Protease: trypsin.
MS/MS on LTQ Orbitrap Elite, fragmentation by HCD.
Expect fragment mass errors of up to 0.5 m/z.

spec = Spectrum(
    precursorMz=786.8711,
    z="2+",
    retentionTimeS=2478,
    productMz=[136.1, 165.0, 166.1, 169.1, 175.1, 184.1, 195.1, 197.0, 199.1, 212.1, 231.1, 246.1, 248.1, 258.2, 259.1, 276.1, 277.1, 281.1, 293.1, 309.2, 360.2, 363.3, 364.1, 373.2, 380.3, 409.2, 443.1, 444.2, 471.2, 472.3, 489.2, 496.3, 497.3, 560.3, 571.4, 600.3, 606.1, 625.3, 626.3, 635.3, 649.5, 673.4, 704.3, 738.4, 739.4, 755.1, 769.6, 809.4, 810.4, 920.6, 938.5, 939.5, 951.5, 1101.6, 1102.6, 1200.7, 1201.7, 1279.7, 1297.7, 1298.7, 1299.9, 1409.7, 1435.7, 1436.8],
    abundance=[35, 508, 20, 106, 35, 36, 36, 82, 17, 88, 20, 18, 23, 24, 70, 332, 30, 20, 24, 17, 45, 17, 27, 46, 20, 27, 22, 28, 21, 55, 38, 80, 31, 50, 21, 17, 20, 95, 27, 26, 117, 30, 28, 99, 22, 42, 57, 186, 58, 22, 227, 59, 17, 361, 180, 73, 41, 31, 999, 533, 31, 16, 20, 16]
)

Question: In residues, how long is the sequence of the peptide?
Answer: A total of 13 residues.

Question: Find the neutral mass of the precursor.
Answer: (m/z − 1.00728) × 2 = 1571.728 Da.

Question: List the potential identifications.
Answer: M[Oxidation]QPVYEAIESYAR - very high

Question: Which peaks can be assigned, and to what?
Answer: y11 (1297.7), y11 13C (1298.7), y9 (1101.6), b2 (276.1), y8 (938.5), y7 (809.4), y9 13C (1102.6), y11^2 (649.5), y6 (738.4), y5 (625.3), y4 (496.3), y10 (1200.7), b2-NH3 (259.1), y8 13C (939.5), y7 13C (810.4), b4 (472.3), b3 (373.2), y10 13C (1201.7), imm. Y (136.1), y1 (175.1), y11-H2O (1279.7), y4 13C (497.3), a4 (444.2), y5 13C (626.3), y3 (409.2), b5 (635.3), b2-H2O (258.2), a2 (248.1), y6 13C (739.4), y2 (246.1)

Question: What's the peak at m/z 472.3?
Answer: Identity of m/z 472.3: b4 - the first 4 residues (MQPV), charge 1+.